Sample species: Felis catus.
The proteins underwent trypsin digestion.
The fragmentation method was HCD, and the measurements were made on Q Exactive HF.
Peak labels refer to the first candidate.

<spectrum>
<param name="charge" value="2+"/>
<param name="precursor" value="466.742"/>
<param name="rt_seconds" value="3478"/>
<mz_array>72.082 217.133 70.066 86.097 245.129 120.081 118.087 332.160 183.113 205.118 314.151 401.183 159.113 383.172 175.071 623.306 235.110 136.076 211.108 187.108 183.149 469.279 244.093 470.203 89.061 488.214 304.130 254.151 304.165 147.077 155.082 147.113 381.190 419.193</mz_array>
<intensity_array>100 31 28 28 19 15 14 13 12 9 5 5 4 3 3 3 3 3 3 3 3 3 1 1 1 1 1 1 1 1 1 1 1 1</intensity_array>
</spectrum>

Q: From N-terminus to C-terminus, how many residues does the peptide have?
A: Length: 9 residues.

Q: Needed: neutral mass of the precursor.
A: The value is 931.469 Da, the product of (m/z − 1.00728) and 2.

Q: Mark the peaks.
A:
118.087  y1 +V
205.118  y2 +S
623.306  y6
211.108  b2 +[-17.0265]-QV
187.108  y2-H2O
183.113  a2
147.077  internal-SS-CO
175.071  internal-SS
217.133  internal-PF-CO
235.110  internal-FS
245.129  internal-PF
314.151  internal-PFS-H2O
332.160  internal-PFS
419.193  internal-PFSS
70.066  Imm-P
72.082  Imm-V
120.081  Imm-F

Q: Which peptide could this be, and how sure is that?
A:
* [-17.0265]-QVVPFSSSV, very high, 98%

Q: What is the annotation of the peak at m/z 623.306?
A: Peak m/z 623.306 -> y6: the last 6 residues (PFSSSV), charge 1+.

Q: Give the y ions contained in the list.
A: y1, y2 and y6.

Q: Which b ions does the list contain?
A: b2.